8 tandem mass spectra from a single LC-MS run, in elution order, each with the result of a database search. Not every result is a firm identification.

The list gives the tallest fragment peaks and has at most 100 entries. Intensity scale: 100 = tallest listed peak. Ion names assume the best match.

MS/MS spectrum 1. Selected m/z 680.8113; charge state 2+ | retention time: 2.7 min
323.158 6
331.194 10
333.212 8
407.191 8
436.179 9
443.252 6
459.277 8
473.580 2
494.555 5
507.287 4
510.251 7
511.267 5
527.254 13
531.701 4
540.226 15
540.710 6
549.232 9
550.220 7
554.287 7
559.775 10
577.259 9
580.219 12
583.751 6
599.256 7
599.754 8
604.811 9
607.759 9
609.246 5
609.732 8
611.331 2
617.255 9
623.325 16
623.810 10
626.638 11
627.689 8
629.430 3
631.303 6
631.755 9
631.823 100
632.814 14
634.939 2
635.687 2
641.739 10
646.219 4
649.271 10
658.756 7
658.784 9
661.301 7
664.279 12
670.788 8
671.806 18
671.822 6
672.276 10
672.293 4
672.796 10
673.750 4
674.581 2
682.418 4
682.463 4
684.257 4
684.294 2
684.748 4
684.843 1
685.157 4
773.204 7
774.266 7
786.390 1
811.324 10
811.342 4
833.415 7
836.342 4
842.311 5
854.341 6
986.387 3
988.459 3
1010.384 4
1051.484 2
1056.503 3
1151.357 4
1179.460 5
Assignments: y3 +SVK at 333.212, y5 +SS at 507.287, b4 at 609.246, b7 +ASS at 854.341, b11 2+ at 607.759, b4-H3PO4 at 511.267, b7-H2O at 836.342, b10-H2O 2+ at 549.232, b11-NH3 2+ at 599.256, precursor-H3PO4 2+ at 631.823, precursor-H2O 2+ at 671.806, precursor-NH3 2+ at 672.293, b11-NH3 2+ M+1 at 599.754
First choice: RRES[+79.9663]ASSSSSVK
Confidence in the match: 50%
Also possible: RRESASS[+79.9663]SSSVK (prob. 10%); RRESASSSS[+79.9663]SVK (prob. 10%); RRESAS[+79.9663]SSSSVK (prob. 10%)
Organism: Homo sapiens

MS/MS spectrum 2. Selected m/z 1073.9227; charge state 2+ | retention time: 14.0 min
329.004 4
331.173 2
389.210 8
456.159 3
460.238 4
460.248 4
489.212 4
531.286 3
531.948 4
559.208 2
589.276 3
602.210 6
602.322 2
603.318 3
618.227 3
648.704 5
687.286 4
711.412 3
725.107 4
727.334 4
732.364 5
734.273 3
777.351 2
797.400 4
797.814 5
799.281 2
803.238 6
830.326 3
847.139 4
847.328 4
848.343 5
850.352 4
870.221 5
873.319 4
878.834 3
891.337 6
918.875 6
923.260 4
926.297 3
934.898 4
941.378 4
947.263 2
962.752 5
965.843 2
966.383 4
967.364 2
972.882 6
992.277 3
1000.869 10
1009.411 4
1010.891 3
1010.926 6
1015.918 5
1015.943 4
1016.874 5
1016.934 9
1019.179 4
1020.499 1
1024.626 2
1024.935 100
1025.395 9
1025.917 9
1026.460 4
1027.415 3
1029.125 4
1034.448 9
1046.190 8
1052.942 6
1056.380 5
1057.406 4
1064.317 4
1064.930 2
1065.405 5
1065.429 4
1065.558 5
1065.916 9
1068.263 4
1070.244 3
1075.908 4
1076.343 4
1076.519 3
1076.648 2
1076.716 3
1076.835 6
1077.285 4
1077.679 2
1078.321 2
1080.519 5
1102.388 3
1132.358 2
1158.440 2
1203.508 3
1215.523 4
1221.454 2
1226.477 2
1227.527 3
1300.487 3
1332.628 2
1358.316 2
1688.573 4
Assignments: y5 at 389.210, y6 +A at 460.248, y7 +A at 531.286, y8 +A at 602.322, y14 at 1300.487, y17 2+ +ETE at 830.326, y19 2+ +RE at 972.882, b7 at 847.328, b20 2+ at 1000.869, a3 at 331.173, precursor-H3PO4 2+ at 1024.935, precursor-H2O 2+ at 1064.930, precursor-NH3 2+ at 1065.405, precursor-H2O 2+ M+1 at 1065.429, precursor-NH3 2+ M+1 at 1065.916
First choice: SDREETESS[+79.9663]EGEEAAAGGGAK
Confidence in the match: 55%
Also possible: SDREETES[+79.9663]SEGEEAAAGGGAK (prob. 35%)
Organism: Homo sapiens

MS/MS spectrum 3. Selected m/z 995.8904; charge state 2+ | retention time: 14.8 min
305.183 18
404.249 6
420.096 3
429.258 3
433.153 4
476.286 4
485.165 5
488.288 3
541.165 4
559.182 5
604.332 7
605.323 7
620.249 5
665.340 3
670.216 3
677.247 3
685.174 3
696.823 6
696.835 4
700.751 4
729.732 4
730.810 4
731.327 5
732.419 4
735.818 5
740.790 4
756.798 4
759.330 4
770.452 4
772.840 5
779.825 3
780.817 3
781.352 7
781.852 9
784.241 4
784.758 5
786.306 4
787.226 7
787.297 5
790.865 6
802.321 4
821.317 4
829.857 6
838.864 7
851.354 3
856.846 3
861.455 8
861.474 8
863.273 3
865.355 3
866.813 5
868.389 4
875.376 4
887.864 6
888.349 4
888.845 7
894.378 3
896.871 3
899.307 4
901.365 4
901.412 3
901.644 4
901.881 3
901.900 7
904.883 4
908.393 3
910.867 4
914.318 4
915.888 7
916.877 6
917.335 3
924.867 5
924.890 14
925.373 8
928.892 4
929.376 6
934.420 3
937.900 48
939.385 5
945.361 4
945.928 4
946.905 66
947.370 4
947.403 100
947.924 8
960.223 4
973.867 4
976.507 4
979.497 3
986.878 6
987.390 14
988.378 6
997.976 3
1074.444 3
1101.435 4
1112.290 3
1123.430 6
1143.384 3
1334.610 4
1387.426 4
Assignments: y3 +ASK at 305.183, y4 +V at 404.249, y6 +EA at 604.332, y7 +K at 732.419, y8 +E at 861.474, y9 +D at 976.507, y12 +EDN at 1334.610, y14 2+ +S[+79.9663]G at 779.825, y16 2+ +DT at 887.864, y17 2+ +D at 945.361, b4 at 433.153, b12 at 1387.426, y15-H3PO4 2+ at 781.352, y16-H3PO4 2+ at 838.864, b10-H2O at 1112.290, b17-NH3 2+ at 914.318, precursor-H3PO4 2+ at 946.905, precursor-H2O 2+ at 986.878, precursor-NH3 2+ at 987.390, y15-H3PO4 2+ M+1 at 781.852, precursor-H3PO4 2+ M+1 at 947.403
First choice: TDDTS[+79.9663]GEDNDEKEAVASK
Confidence in the match: 90%
Also possible: TDDT[+79.9663]SGEDNDEKEAVASK (prob. 5%)
Elemental formula: C74H120N21O41P
Backbone bonds with an ion: 10 of 17
Organism: Homo sapiens

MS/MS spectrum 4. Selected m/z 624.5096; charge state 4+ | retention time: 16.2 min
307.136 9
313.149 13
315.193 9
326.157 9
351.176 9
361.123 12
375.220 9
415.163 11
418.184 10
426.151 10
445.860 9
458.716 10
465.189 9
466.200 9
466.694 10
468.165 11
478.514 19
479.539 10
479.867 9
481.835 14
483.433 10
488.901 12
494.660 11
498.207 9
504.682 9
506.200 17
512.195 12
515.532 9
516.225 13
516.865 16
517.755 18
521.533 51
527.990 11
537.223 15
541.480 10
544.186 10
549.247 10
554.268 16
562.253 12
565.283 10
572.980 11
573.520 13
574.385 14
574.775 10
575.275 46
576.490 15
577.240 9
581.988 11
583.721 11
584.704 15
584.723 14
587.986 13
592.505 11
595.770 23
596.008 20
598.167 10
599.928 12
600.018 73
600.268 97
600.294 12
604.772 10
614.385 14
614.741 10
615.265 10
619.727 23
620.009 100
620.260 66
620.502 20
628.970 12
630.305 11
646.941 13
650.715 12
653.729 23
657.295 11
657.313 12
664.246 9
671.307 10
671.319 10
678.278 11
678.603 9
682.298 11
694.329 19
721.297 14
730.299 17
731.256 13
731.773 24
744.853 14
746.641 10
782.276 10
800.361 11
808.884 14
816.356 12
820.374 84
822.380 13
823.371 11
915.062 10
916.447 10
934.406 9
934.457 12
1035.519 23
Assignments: y5 at 600.294, y6 +G at 657.313, y7 +Y at 820.374, y9 2+ +TL at 517.755, y15 2+ at 808.884, b8 2+ at 504.682, b10 2+ +TG at 583.721, b14 3+ at 521.533, b18 3+ at 678.278, b20 3+ +GV at 730.299, y8-NH3 at 916.447, y8-NH3 2+ at 458.716, y15-NH3 2+ at 800.361, b9-H3PO4 2+ at 506.200, b12-H2O 2+ at 653.729, b13-H3PO4 2+ at 682.298, precursor-H3PO4 4+ at 600.018, precursor-H2O 4+ at 620.009, precursor-NH3 4+ at 620.260, internal GHGV at 351.176, precursor-H3PO4 4+ M+1 at 600.268
First choice: RDSSS[+79.9663]HEETGASHTLYGHGVC[+57.0215]K
Confidence in the match: 40%
Also possible: RDS[+79.9663]SSHEETGASHTLYGHGVC[+57.0215]K (prob. 25%); RDSS[+79.9663]SHEETGASHTLYGHGVC[+57.0215]K (prob. 25%)
Organism: Homo sapiens

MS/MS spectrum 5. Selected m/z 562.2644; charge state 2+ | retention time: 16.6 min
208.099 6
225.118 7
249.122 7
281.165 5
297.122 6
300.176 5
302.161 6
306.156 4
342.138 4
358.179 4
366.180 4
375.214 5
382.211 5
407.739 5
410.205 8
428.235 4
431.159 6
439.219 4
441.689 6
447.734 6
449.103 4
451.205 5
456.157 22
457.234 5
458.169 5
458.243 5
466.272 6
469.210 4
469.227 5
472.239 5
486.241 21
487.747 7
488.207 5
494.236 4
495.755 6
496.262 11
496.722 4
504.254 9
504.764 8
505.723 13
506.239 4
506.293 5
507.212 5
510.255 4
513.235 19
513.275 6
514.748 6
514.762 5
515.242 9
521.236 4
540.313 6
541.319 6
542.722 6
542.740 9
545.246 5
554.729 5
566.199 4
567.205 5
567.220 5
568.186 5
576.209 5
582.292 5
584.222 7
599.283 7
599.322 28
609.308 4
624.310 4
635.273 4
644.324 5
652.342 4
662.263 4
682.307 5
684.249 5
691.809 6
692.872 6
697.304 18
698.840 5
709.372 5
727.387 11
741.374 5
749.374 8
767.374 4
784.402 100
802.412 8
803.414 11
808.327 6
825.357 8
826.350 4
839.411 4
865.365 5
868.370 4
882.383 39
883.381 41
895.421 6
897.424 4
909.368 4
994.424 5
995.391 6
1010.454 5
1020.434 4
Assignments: y4 at 456.157, y5 +Q at 584.222, y6 +L at 697.304, y7 +Q at 825.357, y8 +G at 882.383, y8 2+ at 441.689, y9 +Q at 1010.454, y9 2+ at 505.723, b5 at 540.313, y4-H3PO4 at 358.179, y5-H3PO4 at 486.241, y5-H2O at 566.199, y6-H3PO4 at 599.322, y7-H3PO4 at 727.387, y7-NH3 at 808.327, y8-H3PO4 at 784.402, y8-NH3 at 865.365, y9-H2O 2+ at 496.722, b3-H2O at 281.165, b4-NH3 at 410.205, precursor-H3PO4 2+ at 513.275, y8 M+1 at 883.381
First choice: LQGQLQGGS[+79.9663]R
Confidence in the match: 99%
Elemental formula: C42H75N16O18P
Backbone bonds with an ion: 6 of 9
Organism: Homo sapiens

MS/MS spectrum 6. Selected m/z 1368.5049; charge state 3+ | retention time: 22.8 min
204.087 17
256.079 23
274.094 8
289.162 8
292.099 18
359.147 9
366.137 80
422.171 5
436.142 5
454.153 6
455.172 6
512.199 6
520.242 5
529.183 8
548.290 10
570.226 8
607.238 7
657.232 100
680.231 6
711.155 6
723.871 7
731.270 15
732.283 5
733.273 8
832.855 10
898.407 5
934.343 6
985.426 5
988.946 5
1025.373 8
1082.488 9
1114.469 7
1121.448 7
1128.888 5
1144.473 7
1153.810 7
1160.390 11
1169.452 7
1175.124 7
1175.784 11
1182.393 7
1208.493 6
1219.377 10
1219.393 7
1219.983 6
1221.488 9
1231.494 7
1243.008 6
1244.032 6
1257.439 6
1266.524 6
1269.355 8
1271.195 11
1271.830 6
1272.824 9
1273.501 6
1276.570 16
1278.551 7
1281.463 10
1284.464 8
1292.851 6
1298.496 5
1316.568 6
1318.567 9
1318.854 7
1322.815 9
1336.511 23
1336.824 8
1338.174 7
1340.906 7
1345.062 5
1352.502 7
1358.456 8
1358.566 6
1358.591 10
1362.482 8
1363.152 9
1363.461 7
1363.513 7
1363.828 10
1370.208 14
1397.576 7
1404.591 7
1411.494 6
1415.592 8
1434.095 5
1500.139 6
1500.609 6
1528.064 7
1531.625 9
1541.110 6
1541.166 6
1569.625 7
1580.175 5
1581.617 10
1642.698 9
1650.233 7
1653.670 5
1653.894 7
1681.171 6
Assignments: y2 +NR at 289.162, y5 +SGS at 520.242, y21 2+ at 1219.393, y24 2+ +AQS at 1362.482, y37 3+ at 1322.815, b22 2+ at 1144.473, b23 2+ +Q at 1208.493, y29-H3PO4 2+ at 1528.064, b7-NH3 at 732.283, b24-H3PO4 2+ at 1243.008
First choice: HNSDAHSTTSSASPAQSPC[+57.0215]YSNQS[+79.9663]DDGS[+79.9663]DTEMASGSNR
Confidence in the match: 20%
Also possible: HNSDAHSTTSSASPAQSPC[+57.0215]YSNQS[+79.9663]DDGSDT[+79.9663]EMASGSNR (prob. 10%); HNSDAHSTTSSASPAQSPC[+57.0215]YSNQSDDGS[+79.9663]DT[+79.9663]EMASGSNR (prob. 5%)

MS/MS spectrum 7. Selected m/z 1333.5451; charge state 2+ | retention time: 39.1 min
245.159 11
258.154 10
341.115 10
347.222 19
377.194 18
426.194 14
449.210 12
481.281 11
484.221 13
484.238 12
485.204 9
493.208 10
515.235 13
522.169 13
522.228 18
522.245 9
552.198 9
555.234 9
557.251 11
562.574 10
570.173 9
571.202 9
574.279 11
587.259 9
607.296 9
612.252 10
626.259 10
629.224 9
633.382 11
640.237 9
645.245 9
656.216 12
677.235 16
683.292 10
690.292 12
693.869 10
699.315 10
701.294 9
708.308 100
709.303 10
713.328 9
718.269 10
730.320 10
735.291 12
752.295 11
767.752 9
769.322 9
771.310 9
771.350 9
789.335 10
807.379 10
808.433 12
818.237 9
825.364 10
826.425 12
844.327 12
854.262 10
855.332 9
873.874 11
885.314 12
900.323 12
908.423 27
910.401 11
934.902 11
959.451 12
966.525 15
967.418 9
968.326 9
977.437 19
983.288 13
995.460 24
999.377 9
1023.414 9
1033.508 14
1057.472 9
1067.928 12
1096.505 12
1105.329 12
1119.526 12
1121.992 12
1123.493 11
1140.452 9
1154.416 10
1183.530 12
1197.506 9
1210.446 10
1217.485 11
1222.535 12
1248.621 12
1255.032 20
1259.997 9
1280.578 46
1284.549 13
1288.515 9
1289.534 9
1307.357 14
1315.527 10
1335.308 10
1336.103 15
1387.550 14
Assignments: y5 at 522.228, y6 +W at 708.308, y7 +V at 807.379, y8 +T at 908.423, y9 +S at 995.460, y10 +T at 1096.505, y11 +S at 1183.530, y12 +P at 1280.578, y22 2+ at 1197.506, b5 at 515.235, b7 +GE at 701.294, y6-H2O at 690.292, y9-H2O at 977.437, y20-NH3 2+ at 1067.928, y24-NH3 2+ at 1289.534, b6-NH3 at 555.234, b7-H2O at 683.292, b8-NH3 at 771.310, b13-H3PO4 at 1288.515, precursor-H3PO4 2+ at 1284.549
First choice: ASNLEGESNSS[+79.9663]ETPSTSTVWGGTC[+57.0215]K
Confidence in the match: 35%
Also possible: ASNLEGESNSSET[+79.9663]PSTSTVWGGTC[+57.0215]K (prob. 30%); ASNLEGESNS[+79.9663]SETPSTSTVWGGTC[+57.0215]K (prob. 20%); ASNLEGES[+79.9663]NSSETPSTSTVWGGTC[+57.0215]K (prob. 5%)
Organism: Homo sapiens

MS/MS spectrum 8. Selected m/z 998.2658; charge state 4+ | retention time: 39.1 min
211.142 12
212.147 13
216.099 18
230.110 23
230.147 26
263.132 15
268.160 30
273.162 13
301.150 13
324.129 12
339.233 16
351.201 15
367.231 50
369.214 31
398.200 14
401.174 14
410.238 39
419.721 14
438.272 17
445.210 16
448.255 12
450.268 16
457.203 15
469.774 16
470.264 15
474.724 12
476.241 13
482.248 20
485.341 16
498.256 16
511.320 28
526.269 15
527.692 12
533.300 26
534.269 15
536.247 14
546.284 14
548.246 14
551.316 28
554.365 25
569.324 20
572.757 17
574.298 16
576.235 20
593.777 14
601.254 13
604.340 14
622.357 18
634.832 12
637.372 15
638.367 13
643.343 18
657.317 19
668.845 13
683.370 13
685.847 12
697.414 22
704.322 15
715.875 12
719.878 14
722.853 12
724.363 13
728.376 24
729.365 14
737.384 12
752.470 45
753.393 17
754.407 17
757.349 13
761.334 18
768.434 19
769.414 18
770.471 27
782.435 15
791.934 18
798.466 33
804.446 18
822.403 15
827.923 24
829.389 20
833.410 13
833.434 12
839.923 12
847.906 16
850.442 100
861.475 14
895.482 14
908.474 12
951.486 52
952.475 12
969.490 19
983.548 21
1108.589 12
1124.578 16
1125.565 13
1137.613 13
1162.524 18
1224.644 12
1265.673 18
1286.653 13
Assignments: y4 at 485.341, y6 +TS[+79.9663] at 753.393, y7 +P at 850.442, y8 +T at 951.486, y8 2+ at 476.241, y16 2+ at 839.923, b2 +TK at 230.147, b5 +PLA at 511.320, b7 +SV at 697.414, b8 +T at 798.466, b10 +NA at 983.548, b13 2+ +NTS at 643.343, b15 2+ +ST at 737.384, y5-H3PO4 at 554.365, y7-H3PO4 at 752.470, y7-NH3 at 833.410, b9-NH3 at 895.482, b9-NH3 2+ at 448.255, b13-NH3 2+ at 634.832, b15-H2O 2+ at 728.376, b17-H2O 2+ at 827.923, a8 at 770.471, internal TQA at 301.150, internal PVAV at 367.231, internal PLAS at 369.214, internal QATP at 398.200, internal TNAN at 401.174, internal PLASVT at 569.324
First choice: TKPLASVTNANTSSTQAAPVAVTTPTVSSGQATPTS[+79.9663]PIKK
Confidence in the match: 85%
Elemental formula: C167H286N47O63P
Backbone bonds with an ion: 12 of 39
Organism: Homo sapiens

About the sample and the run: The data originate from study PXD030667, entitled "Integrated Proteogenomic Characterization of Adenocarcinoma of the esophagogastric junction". Taxon: Homo sapiens. Enzymatic digestion was performed using trypsin. For these measurements the instrument was autoflex.